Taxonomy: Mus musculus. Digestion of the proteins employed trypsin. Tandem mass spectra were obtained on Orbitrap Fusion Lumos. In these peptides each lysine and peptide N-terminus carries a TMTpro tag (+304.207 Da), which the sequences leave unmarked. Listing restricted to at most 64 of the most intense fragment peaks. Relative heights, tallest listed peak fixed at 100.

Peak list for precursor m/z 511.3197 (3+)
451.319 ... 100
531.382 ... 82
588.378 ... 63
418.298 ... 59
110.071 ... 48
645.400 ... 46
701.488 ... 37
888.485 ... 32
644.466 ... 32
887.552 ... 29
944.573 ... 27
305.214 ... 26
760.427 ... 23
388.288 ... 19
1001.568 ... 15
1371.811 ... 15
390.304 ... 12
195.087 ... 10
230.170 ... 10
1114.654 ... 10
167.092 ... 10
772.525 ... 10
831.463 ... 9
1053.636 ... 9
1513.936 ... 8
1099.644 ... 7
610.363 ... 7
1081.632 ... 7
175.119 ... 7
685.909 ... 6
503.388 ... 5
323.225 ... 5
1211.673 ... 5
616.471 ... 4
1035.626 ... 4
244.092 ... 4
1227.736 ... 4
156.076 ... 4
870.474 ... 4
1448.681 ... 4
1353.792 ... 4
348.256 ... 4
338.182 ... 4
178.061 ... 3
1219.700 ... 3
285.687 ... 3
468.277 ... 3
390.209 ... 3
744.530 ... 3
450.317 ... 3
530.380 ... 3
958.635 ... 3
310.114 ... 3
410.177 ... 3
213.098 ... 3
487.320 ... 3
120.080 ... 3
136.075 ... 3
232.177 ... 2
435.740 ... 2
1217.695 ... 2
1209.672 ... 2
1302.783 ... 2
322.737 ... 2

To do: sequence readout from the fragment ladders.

Precursor (3+) at m/z 511.3197: neutral mass 1530.937 Da.

y ladder (C-terminus first), start = water + proton (19.018):
y1 451.319: +432.301 = K(+304.21)
y2 588.378: +137.059 = H
y3 645.400: +57.022 = G
y4 760.427: +115.027 = D
y5 831.463: +71.036 = A
y6 888.485: +57.022 = G
y7 1001.568: +113.083 = L/I
y8 1114.654: +113.086 = L/I
Delta mass, final y ion to intact peptide (MH+): 417.29 = L/I with the terminal +304.21

The b series is read from the N-terminus and starts from a proton (1.007):
b1 418.298: +417.291 = L/I with the terminal +304.21
b2 531.382: +113.084 = L/I
b3 644.466: +113.084 = L/I
b4 701.488: +57.022 = G
b5 772.525: +71.037 = A
b6 887.552: +115.027 = D
b7 944.573: +57.021 = G
b8 1081.632: +137.059 = H
MH+ less water exceeds the last b ion by 432.30, corresponding to K(+304.21)

Peptide match LLIGADGHK; calc. mass 1530.938 Da. These steps cannot tell L from I.

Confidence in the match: 99%
Peak annotations: 451.319 -> y1, 531.382 -> b2, 588.378 -> y2, 418.298 -> b1, 110.071 -> Imm-H, 645.400 -> y3, 701.488 -> b4, 888.485 -> y6, 644.466 -> b3, 887.552 -> b6, 944.573 -> b7, 305.214 -> whole tag, 760.427 -> y4, 1001.568 -> y7, 390.304 -> a1, 195.087 -> int GH, 1114.654 -> y8, 167.092 -> int GH-CO, 772.525 -> b5, 831.463 -> y5, 1053.636 -> a8, 1081.632 -> b8, 503.388 -> a2, 616.471 -> a3, 244.092 -> int GAD, 870.474 -> y6-H2O, 744.530 -> a5, 310.114 -> int DGH, 435.740 -> y6-H2O^2